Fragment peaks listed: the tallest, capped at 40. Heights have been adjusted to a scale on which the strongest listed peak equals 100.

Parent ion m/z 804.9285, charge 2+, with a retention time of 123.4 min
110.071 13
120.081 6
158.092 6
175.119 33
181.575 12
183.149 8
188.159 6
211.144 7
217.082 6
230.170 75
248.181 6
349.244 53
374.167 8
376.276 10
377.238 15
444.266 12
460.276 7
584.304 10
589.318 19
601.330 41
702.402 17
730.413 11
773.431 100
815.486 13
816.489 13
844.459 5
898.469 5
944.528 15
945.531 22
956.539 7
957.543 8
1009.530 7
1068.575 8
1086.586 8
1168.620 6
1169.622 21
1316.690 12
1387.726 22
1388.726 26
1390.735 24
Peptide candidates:
  (+229.16)-FM(+15.99)ELLEPLSER (90%)
Formula: C69[13C]4H118N15[15N]O22S
Monoisotopic mass: 1607.8432 Da
Matched intensity: 51%
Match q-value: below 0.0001
Protein: Spectrin beta chain, non-erythrocytic 1 (Sptbn1, Q62261)
Precursor neutral mass: 1607.842 Da
Stretches of unproven order: M2-E3, L4-E6, P7-E10
Labelled peaks:
110.071 13 ?
120.081 6 F immonium
158.092 6 y1-17
175.119 33 y1
181.575 12 ?
183.149 8 ?
188.159 6 ?
211.144 7 ?
217.082 6 ?
230.170 75 cleaved tag
248.181 6 ?
349.244 53 a1
374.167 8 y3-17
376.276 10 ?
377.238 15 b1
444.266 12 ?
460.276 7 b2-64
584.304 10 y5-17
589.318 19 b3-64
601.330 41 y5
702.402 17 b4-64
730.413 11 ?
773.431 100 ?
815.486 13 b5-64
816.489 13 b5-64 isotope
844.459 5 ?
898.469 5 ?
944.528 15 b6-64
945.531 22 ?
956.539 7 y8
957.543 8 y8 isotope
1009.530 7 ?
1068.575 8 y9-17
1086.586 8 ?
1168.620 6 y10-64
1169.622 21 ?
1316.690 12 ?
1387.726 22 ?
1388.726 26 ?
1390.735 24 ?

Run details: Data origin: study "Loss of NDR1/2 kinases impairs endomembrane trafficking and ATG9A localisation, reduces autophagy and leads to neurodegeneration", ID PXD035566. organism=Mus musculus. Conditions of this sample: strain: C57BL/6J background; material: hippocampus; time: postnatal day 20; extract: total proteome (phospho-enrichment flow-through), high-pH reversed-phase fraction; tmt mix: 5 control and 5 Ndr1/2 double knockout hippocampi; fraction: high-pH fraction 4. Protein digestion was performed with trypsin. Mass spectrometer: Orbitrap Eclipse. Fragmentation method: HCD.